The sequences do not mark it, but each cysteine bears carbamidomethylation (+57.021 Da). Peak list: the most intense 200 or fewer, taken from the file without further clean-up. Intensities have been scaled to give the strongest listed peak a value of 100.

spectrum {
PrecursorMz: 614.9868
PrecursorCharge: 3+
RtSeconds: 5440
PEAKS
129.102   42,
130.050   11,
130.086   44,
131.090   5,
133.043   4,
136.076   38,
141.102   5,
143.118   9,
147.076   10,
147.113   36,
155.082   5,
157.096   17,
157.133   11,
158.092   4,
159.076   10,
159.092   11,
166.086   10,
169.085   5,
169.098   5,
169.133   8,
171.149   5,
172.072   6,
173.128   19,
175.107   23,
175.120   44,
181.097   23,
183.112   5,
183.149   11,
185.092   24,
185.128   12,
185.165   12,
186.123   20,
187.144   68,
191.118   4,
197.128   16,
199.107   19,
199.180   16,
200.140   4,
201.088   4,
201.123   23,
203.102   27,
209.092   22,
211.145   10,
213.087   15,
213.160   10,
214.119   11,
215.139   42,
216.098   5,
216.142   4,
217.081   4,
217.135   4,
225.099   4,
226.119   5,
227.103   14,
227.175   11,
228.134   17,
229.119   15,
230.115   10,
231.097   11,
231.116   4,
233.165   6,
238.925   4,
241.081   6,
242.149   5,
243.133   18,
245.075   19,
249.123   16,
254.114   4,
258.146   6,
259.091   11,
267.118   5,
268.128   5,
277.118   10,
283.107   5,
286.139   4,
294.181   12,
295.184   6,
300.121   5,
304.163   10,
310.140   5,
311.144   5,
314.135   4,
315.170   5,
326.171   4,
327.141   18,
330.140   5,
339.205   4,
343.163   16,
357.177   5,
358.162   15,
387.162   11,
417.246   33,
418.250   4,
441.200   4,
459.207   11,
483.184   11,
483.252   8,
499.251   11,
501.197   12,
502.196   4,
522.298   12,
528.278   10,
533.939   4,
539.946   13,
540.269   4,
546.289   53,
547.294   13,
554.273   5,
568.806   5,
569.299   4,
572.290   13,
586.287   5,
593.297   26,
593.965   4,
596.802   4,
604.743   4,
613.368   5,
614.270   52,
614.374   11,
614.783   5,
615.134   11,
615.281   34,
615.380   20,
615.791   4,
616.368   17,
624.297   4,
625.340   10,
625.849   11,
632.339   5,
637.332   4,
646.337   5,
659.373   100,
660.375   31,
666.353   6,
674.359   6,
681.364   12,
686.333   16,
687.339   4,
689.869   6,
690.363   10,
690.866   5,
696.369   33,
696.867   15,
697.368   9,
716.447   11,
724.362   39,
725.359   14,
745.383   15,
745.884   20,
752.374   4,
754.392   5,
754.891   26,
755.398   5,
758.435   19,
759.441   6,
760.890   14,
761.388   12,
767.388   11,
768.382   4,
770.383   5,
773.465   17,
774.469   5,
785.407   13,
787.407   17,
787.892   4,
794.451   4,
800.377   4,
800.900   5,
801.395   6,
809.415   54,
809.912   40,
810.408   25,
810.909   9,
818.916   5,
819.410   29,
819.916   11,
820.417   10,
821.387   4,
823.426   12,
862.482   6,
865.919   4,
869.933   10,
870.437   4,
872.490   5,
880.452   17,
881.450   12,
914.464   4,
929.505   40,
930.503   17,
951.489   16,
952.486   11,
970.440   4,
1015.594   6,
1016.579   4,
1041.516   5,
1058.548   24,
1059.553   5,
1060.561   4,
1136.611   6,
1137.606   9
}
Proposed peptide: TLDELNVEGNVLELER
Probability: 0.99
PTMs: none; Intensity explained: 26%; Backbone bonds with an ion: 13 of 15; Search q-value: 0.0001; Precursor neutral mass: 1841.939 Da
Ion assignments:
175.120	y1
304.163	y2
417.246	y3
546.289	y4
659.373	y5
758.435	y6
872.490	y7
929.505	y8
1058.548	y9
215.139	b2
459.207	b4
572.290	b5
686.333	b6
785.407	b7
158.092	y1-NH3
528.278	y4-H2O
1041.516	y9-NH3
197.128	b2-H2O
441.200	b4-H2O
767.388	b7-H2O
187.144	a2
268.128	int VEG-H2O
286.139	int VEG
343.163	int NVE
357.177	int ELN
358.162	int LDE
216.142	b2 isotope
418.250	y3 isotope
547.294	y4 isotope
660.375	y5 isotope
687.339	b6 isotope
759.441	y6 isotope
930.503	y8 isotope
1059.553	y9 isotope
1060.561	y9 2nd isotope

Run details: The sample was taken from Giardia lamblia ATCC 50803. The sample: material: trophozoite cells; medium: TYI-S-33; strain: WB-C6; genotype: parental, metronidazole sensitive. The proteins had been digested by trypsin. MS2 spectra: HCD, acquired on Q Exactive Plus.